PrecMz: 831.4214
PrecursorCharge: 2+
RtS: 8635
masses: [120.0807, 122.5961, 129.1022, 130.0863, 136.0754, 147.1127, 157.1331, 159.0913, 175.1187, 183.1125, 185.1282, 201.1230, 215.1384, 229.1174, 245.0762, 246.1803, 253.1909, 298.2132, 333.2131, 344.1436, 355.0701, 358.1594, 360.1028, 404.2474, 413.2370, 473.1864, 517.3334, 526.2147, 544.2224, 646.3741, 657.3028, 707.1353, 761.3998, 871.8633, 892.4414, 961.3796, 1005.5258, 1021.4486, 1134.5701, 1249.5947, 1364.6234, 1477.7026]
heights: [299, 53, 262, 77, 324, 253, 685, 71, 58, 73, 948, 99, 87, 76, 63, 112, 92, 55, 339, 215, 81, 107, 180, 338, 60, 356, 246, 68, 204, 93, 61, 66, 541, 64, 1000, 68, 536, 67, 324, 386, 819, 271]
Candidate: LAIDDELMDELASVK (confidence 0.99)
Mods: none
Cleavages seen: 13 of 14
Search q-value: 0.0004
Assignments: 129.1022 -> y1-H2O; 130.0863 -> y1-NH3; 147.1127 -> y1; 157.1331 -> a2; 185.1282 -> b2; 201.1230 -> internal-ID-CO; 229.1174 -> internal-ID; 245.0762 -> internal-DE; 246.1803 -> y2; 298.2132 -> b3; 333.2131 -> y3; 344.1436 -> internal-IDD; 358.1594 -> internal-DEL; 360.1028 -> internal-DDE; 404.2474 -> y4; 413.2370 -> b4; 473.1864 -> internal-IDDE; 517.3334 -> y5; 646.3741 -> y6; 657.3028 -> b6; 761.3998 -> y7; 892.4414 -> y8; 1005.5258 -> y9; 1134.5701 -> y10; 1249.5947 -> y11; 1364.6234 -> y12; 1477.7026 -> y13

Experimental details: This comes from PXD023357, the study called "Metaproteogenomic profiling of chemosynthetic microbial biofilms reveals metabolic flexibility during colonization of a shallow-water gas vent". Conditions of this sample: organism: microbial mat metagenome (Epsilon- and Gammaproteobacteria); material: filamentous microbial biofilm; setting: shallow-water marine gas vent, about 3 m depth; extract: total protein, Laemmli buffer and urea, in-gel trypsin digest; method: label-free nanoLC-MS/MS, C18, Q Exactive HF, data-dependent acquisition. Cleaved with trypsin.